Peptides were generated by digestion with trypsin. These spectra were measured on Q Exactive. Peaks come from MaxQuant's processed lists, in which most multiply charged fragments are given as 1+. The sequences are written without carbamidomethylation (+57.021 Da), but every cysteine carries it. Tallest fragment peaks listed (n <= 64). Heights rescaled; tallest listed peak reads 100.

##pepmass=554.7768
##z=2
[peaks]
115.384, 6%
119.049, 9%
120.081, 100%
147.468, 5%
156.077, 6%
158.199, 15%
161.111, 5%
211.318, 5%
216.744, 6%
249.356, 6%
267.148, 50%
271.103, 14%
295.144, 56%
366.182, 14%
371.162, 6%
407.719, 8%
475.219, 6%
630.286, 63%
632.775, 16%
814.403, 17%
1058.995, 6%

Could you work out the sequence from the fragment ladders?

Precursor m/z 554.7768, charge 2+, neutral mass 1107.539 Da.

From a start of water plus a proton (19.018), the y ions read from the C-terminal end:
y1 156.077: +137.059 = H
y2 271.103: +115.026 = D
y? 630.286: +359.183 = an open gap
y? 814.403: +184.117 = a gap that fits A + L/I (order open)
Whole peptide (MH+) minus the last y ion: 294.14 = possibly F + F

b series read N-terminus first; origin at a proton (1.007):
b2 295.144: +294.137 = possibly F + F
b3 366.182: +71.038 = A

Between the cleavages of b 366.182 and y 630.286, by the precursor mass: 113.09 = L/I

Sequence with mass gaps: [294.137]AL[359.183]DH. L = Leu or Ile.

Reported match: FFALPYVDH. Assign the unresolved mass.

294.137: FF, 294.137 by calculation
359.183: PYV, 359.185 by calculation
The whole peptide comes to 1107.539 Da, against 1107.539 measured.

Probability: 99%
Ion assignments: imm F = 120.08; y1 = 156.08; a2 = 267.15; y2 = 271.10; b2 = 295.14; b3 = 366.18; PYVD internal = 475.22; y5 = 630.29; y7 = 814.40